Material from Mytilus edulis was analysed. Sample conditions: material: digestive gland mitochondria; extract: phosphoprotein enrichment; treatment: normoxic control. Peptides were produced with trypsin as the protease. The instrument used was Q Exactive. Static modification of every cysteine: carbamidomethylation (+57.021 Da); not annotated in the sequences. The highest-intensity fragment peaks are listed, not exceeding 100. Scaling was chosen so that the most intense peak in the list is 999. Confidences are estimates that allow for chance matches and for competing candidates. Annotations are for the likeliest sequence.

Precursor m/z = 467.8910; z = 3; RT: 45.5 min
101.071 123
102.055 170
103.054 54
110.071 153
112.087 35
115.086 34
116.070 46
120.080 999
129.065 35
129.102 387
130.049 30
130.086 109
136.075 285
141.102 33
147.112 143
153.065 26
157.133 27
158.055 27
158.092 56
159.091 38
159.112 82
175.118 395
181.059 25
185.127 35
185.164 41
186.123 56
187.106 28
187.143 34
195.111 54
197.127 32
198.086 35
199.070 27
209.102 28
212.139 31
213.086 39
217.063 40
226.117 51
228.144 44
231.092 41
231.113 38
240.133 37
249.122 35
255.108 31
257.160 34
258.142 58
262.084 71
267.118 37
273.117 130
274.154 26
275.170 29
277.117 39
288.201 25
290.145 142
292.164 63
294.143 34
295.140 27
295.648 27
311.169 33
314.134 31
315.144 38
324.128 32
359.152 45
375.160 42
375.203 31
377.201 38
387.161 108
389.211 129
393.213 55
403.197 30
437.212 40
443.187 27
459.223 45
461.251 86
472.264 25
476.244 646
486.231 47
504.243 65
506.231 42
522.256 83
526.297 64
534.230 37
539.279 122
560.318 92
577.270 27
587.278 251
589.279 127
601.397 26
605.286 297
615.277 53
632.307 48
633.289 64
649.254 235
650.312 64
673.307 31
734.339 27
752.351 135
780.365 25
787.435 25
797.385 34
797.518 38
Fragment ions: {"y_1 +R": 175.118, "y_2 +D": 290.145, "y_3 +V": 389.211, "y_3++": 195.111, "y_4 +S": 476.244, "y_5 +E": 605.286, "y_6 +F": 752.351, "b_2 +KY": 292.164, "b_3 +T": 393.213, "b_4 +E": 522.256, "b_5 +Q": 650.312, "b_6 +F": 797.385, "y_1-NH3": 158.092, "y_2-NH3": 273.117, "y_4-NH3": 459.223, "y_5-H2O": 587.278, "y_5-H2O++": 294.143, "y_6-H2O": 734.339, "b_2-H2O": 274.154, "b_3-H2O": 375.203, "b_4-H2O": 504.243, "b_5-H2O": 632.307, "b_5-NH3": 633.289, "internal SV-CO": 159.112, "internal SV": 187.106, "internal FE-CO": 249.122, "internal FE": 277.117, "internal TEQ": 359.152, "Imm-Q": 101.071, "Imm-E": 102.055, "Imm-R-NH3": 112.087, "Imm-F": 120.080, "Imm-Y": 136.075}
Candidate sequences:
#1 KYTEQFESVDR [0.99]
Elemental formula: C61H92N16O22; Precursor error: -4.3 ppm